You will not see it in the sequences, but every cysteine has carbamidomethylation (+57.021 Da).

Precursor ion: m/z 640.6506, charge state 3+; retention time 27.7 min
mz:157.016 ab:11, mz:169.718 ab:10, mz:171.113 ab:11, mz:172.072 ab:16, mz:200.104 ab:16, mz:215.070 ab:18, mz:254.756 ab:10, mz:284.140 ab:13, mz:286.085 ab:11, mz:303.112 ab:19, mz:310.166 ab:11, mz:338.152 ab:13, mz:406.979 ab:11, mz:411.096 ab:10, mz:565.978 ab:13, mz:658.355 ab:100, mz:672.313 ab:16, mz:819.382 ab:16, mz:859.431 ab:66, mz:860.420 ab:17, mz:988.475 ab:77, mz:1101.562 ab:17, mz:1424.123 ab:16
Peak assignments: 658.355 is y5, 859.431 is y7, 988.475 is y8, 1101.562 is y9, 172.072 is b2, 303.112 is b3, 672.313 is b7, 819.382 is b8, 286.085 is b3-NH3, 171.113 is AV internal, 200.104 is AQ internal, 284.140 is PW internal
Candidate sequences: {"NGMAVAQFLESNPWVEK": "high, 90%"}
Chemical formula: C86H130N22O26S
Share of listed intensity explained: 73%
Protein: Cystathionine gamma-lyase (CTH, P32929)
Residues: 272-288
Measured neutral mass: 1918.930 Da
Order taken from the database: N1-G2, A4-Q7, S11-N12, P13-K17

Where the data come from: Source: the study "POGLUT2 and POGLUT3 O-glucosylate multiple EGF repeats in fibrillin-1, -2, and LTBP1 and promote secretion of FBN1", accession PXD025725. The sample derives from Homo sapiens. The sample: strain: HEK293T; material: recombinant protein purified from conditioned medium; genotype: wild type; protein: FBN2 C-terminal fragment. Cleaved with trypsin. Acquisition details: instrument Q Exactive, fragmentation HCD.